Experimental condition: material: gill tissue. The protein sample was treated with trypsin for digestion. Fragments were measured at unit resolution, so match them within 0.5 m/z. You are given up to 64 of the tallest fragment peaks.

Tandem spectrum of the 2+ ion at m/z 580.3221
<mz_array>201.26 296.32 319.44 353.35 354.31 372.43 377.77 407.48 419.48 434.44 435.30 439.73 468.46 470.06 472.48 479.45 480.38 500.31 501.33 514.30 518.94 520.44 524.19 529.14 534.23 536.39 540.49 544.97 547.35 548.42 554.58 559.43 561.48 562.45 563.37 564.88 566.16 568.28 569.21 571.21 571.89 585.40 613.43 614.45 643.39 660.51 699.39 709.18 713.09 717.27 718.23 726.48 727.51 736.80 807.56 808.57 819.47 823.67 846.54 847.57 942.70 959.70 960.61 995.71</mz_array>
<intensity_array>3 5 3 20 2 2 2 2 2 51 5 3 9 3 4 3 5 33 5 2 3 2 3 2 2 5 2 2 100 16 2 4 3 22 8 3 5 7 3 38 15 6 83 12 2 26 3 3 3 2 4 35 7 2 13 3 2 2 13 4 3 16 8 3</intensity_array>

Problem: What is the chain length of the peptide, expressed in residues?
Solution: The peptide is 10 residues long.

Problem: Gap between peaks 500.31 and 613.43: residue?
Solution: The interval measures 113.12 and matches leucine or isoleucine (L/I), residue mass 113.08.

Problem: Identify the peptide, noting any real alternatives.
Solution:
- [Gln->pyro-Glu]-QLQFILDTAK (prob. 99%)

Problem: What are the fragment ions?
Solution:
201.26: y2-NH3
353.35: b3
354.31: b3 isotope
434.44: y4
435.30: y4 isotope
468.46: y8++
500.31: b4
501.33: b4 isotope
547.35: y5
548.42: y5 isotope
571.21: parent-H2O++
585.40: a5
613.43: b5
614.45: b5 isotope
660.51: y6
726.48: b6
727.51: b6 isotope
807.56: y7
808.57: y7 isotope
942.70: b8

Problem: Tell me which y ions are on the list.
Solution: y4, y5, y6, y7 and y8.

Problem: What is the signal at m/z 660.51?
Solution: The ion y6 gives the peak at m/z 660.51; it corresponds to the last 6 residues (ILDTAK), charge 1+.

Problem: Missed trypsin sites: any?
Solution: Missed sites: 0.